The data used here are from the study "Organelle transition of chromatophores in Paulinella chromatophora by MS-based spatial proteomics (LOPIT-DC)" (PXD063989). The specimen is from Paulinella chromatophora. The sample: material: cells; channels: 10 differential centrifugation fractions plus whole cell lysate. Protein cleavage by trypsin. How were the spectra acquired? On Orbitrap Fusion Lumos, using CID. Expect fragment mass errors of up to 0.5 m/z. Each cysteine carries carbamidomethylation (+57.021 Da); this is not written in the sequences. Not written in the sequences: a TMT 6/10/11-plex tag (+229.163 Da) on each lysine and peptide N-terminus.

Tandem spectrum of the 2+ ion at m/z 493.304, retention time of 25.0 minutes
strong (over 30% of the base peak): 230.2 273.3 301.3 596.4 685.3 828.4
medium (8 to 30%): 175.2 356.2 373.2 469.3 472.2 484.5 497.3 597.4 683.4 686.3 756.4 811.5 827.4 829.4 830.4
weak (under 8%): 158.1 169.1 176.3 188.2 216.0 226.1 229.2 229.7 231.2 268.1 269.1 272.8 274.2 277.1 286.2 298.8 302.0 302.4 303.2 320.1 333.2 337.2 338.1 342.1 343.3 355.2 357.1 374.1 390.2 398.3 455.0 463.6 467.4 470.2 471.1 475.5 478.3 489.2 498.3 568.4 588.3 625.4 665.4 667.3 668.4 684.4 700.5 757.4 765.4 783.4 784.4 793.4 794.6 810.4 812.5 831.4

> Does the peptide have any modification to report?
Modifications to report: none.

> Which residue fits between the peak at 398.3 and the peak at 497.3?
The peaks are 99.0 apart, matching valine (V) with residue mass 99.1.

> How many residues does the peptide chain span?
The peptide has 7 residues.

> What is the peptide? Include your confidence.
* APVVSQR: secure

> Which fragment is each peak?
175.2 -> y1 | 303.2 -> y2 | 390.2 -> y3 | 685.3 -> y6 | 301.3 -> b1 | 398.3 -> b2 | 497.3 -> b3 | 596.4 -> b4 | 683.4 -> b5 | 811.5 -> b6 | 158.1 -> y1-NH3 | 286.2 -> y2-NH3 | 373.2 -> y3-NH3 | 472.2 -> y4-NH3 | 668.4 -> y6-NH3 | 665.4 -> b5-H2O | 793.4 -> b6-H2O | 273.3 -> a1 | 469.3 -> a3 | 568.4 -> a4 | 484.5 -> prec-H2O 2+ | 374.1 -> y3-NH3 M+1 | 498.3 -> b3 M+1 | 597.4 -> b4 M+1 | 684.4 -> b5 M+1 | 686.3 -> y6 M+1 | 794.6 -> b6-H2O M+1 | 812.5 -> b6 M+1

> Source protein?
Cytochrome b559 subunit alpha (psbE, B1X4Q9), residues 64 to 70 (not unique: other genes encoding it, 1).

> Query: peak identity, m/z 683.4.
The ion b5 gives the peak at m/z 683.4; it corresponds to the first 5 residues (APVVS), charge 1+.

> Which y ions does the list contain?
y1, y2, y3 and y6.

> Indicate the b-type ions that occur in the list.
b1, b2, b3, b4, b5 and b6.